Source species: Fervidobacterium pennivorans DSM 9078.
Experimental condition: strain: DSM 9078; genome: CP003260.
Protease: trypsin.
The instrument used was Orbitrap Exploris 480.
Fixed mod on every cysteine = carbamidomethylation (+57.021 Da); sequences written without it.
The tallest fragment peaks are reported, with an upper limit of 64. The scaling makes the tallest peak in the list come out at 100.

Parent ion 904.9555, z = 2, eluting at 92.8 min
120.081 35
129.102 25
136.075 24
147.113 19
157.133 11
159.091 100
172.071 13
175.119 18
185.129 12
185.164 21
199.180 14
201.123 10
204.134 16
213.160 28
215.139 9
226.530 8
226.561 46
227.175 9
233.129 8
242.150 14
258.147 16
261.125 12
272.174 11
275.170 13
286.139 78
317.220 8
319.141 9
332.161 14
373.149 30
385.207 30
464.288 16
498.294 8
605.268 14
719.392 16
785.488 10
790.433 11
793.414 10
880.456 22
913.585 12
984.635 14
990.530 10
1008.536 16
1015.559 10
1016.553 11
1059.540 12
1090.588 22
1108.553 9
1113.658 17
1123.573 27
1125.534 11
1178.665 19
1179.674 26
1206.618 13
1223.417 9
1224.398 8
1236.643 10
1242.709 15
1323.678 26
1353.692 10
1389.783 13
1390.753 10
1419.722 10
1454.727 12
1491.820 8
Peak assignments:
immonium W	159.091
int IDG	286.139
immonium F	120.081
b3	373.149
y11	1123.573
y13	1323.678
y1-H2O	129.102
y1	147.113
y2	204.134
y10	1008.536
y4	464.288
y14-NH3	1419.722
y10-H2O	990.530
y12	1236.643
y3	317.220
Best hit: GEWLSIDGTTGEVFLGK [0.99]
Formula: C82H125N19O27
Calculated monoisotopic mass: 1807.8992 Da
Precursor mass error: -1.5 ppm
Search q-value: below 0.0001
Termini: one end was not made by the enzyme
Residues whose order the peaks leave open: G1-W3, G8-V13